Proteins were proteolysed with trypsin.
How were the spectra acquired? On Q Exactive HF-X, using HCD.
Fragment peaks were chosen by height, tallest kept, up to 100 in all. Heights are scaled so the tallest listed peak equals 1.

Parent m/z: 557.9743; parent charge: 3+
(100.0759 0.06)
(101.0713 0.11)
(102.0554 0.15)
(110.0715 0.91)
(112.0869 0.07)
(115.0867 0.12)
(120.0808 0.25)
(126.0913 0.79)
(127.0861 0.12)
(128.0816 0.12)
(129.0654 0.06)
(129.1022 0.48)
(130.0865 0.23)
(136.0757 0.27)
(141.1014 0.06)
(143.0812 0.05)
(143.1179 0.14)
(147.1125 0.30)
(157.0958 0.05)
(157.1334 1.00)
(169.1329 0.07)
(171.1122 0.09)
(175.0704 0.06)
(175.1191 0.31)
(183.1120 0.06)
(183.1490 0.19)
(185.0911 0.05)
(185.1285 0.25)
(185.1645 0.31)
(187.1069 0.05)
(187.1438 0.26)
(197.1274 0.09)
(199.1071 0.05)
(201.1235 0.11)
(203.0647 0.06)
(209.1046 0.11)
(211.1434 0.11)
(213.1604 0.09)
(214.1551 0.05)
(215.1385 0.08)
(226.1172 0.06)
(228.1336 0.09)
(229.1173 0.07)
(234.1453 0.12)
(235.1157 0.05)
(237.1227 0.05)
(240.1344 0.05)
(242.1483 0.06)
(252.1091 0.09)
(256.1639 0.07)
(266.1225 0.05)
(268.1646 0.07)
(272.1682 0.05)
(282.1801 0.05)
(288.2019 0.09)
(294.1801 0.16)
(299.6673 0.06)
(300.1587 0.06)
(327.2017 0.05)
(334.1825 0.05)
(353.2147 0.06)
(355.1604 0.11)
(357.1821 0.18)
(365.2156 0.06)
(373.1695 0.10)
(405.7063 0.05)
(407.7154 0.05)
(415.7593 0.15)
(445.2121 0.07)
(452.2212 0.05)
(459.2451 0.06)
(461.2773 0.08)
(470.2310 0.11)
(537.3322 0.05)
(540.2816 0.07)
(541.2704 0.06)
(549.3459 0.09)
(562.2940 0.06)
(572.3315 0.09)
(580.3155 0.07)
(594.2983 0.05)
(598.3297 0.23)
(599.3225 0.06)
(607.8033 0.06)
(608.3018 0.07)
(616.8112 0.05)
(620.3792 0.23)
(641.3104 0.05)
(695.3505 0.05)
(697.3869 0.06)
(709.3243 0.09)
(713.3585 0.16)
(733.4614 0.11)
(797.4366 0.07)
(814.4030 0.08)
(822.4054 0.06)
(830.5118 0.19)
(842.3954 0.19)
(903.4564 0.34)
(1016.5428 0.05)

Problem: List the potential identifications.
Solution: RKPSEDEPLAALAFK [99%]

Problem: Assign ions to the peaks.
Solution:
* 147.1125 = y(1)
* 294.1801 = y(2)
* 365.2156 = y(3)
* 183.1120 = y(3)(2+)
* 549.3459 = y(5)
* 620.3792 = y(6)
* 733.4614 = y(7)
* 830.5118 = y(8)
* 415.7593 = y(8)(2+)
* 598.3297 = b(5)
* 299.6673 = b(5)(2+)
* 713.3585 = b(6)
* 357.1821 = b(6)(2+)
* 842.3954 = b(7)
* 470.2310 = b(8)(2+)
* 562.2940 = b(10)(2+)
* 129.1022 = y(1)-18
* 130.0865 = y(1)-17
* 461.2773 = y(4)-17
* 580.3155 = b(5)-18
* 695.3505 = b(6)-18
* 814.4030 = a(7)
* 256.1639 = internal LAA
* 282.1801 = internal PLA
* 327.2017 = internal AALA
* 353.2147 = internal PLAA
* 102.0554 = immonium E
* 112.0869 = immonium R-17
* 120.0808 = immonium F

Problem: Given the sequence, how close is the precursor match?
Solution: Expected m/z 557.9737; deviation +1.1 ppm.

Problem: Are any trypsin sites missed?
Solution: Cleavage was missed after R1, for a total of 1.